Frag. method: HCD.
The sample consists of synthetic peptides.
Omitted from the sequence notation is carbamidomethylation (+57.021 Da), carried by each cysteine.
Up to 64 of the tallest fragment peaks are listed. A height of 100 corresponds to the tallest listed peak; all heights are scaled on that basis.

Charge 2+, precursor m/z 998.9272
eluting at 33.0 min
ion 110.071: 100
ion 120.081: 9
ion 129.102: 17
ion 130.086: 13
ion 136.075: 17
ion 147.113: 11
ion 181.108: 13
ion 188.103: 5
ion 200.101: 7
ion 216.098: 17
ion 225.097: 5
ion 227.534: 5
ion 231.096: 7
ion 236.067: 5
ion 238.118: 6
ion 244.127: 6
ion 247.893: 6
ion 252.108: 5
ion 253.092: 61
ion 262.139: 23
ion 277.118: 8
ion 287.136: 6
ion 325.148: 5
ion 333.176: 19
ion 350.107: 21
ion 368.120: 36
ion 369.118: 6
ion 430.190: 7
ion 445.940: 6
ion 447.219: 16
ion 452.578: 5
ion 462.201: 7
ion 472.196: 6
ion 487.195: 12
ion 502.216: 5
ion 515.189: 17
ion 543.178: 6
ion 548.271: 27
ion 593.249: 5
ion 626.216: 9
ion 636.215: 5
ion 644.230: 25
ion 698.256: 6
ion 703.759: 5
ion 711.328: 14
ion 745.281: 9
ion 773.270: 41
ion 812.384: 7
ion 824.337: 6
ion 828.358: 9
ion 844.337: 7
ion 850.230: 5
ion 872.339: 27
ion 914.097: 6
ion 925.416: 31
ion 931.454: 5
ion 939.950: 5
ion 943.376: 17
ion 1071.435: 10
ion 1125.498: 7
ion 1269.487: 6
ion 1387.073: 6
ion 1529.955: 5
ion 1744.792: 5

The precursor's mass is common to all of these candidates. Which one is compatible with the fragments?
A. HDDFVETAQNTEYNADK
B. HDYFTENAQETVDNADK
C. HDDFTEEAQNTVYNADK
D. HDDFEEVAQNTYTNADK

D

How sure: very strong
Marked peaks:
ion	m/z
y1 +K	147.113
y2 +D	262.139
y3 +A	333.176
y4 +N	447.219
y5 +T	548.271
y6 +Y	711.328
y7 +T	812.384
b2 +HD	253.092
b3 +D	368.120
b4 +F	515.189
b5 +E	644.230
b6 +E	773.270
b7 +V	872.339
b8 +A	943.376
b8++	472.196
b9 +Q	1071.435
b10++ +N	593.249
y1-H2O	129.102
y1-NH3	130.086
y2-H2O	244.127
y4-NH3	430.190
b3-H2O	350.107
b5-H2O	626.216
b11-NH3	1269.487
b14-NH3++	824.337
a2	225.097
a4	487.195
a6	745.281
internal NT-CO	188.103
internal AQ	200.101
internal NT	216.098
internal FE	277.118
internal TNA	287.136
imm H	110.071
imm F	120.081
imm Y	136.075